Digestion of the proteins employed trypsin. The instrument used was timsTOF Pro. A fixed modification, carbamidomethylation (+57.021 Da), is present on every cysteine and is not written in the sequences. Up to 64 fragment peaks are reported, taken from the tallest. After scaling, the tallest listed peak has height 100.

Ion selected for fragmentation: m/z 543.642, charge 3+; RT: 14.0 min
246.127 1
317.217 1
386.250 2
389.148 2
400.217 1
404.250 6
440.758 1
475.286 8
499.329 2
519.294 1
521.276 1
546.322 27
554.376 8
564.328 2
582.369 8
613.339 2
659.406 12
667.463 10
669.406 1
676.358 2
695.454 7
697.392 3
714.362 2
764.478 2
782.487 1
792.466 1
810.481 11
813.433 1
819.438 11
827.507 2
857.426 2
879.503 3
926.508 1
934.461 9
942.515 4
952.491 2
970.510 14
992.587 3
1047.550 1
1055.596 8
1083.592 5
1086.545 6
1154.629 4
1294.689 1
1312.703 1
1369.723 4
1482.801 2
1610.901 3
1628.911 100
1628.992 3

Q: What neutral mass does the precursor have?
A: 1627.904 Da, where the mass equals 3 times (m/z − 1.00728).

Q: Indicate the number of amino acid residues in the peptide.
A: Residues: 15.

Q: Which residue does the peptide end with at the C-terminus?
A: K (lysine).

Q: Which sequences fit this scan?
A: TRKPVLDCIAASGLK
Confidence: 99%
Competing matches: none

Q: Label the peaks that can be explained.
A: y3 +GLK 317.22, y4 +S 404.25, y5 +A 475.29, y6 +A 546.32, y7 +I 659.41, y8 +C 819.44, y9 +D 934.46, y10 +L 1047.55, b3 +TRK 386.25, b5 +PV 582.37, b6 +L 695.45, b7 +D 810.48, b8 +C 970.51, b9 +I 1083.59, b10 +A 1154.63, b11++ +A 613.34, b12 +S 1312.70, b13 +G 1369.72, b14 +L 1482.80, b7-H2O 792.47, b8-H2O 952.49, b12-H2O 1294.69, b13-H2O++ 676.36, a5 554.38, a6 667.46, a7 782.49, a8 942.52, a9 1055.60, precursor 1628.91, LDC internal 389.15